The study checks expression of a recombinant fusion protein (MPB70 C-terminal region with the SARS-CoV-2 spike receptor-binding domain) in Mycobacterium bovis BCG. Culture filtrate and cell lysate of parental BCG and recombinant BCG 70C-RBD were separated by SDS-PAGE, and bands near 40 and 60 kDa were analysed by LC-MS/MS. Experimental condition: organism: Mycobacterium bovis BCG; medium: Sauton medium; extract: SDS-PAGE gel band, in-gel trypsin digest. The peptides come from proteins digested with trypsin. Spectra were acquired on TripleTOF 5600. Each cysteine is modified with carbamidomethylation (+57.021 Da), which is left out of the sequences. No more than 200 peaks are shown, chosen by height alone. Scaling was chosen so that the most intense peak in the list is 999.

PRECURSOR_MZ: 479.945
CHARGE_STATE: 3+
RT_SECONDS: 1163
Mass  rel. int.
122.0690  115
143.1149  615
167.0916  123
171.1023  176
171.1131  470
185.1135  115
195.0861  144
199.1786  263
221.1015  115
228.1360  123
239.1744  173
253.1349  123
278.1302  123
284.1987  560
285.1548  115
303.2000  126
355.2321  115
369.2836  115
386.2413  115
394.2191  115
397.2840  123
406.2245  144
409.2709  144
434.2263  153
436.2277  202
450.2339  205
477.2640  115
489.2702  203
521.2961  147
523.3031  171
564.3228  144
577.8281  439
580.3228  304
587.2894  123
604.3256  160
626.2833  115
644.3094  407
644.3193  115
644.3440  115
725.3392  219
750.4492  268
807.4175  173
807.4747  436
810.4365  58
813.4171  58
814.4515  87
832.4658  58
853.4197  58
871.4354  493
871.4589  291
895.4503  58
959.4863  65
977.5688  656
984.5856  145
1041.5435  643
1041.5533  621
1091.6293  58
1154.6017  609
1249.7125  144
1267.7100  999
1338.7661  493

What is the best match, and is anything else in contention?
1) VAIIGLGGLGHM(ox)GVK: almost certain, 99%

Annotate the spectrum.
  171.1131 b2
  228.1360 internal GLG
  284.1987 b3
  285.1548 internal GLGG
  303.2000 y3
  355.2321 internal AIIG
  369.2836 a4
  386.2413 y4-CH4SO
  397.2840 b4
  436.2277 y9++
  450.2339 y4
  523.3031 y5-CH4SO
  577.8281 y12++
  580.3228 y6-CH4SO
  587.2894 y5
  644.3193 y6
  871.4354 y9
  1041.5533 y11
  1267.7100 y13
  1338.7661 y14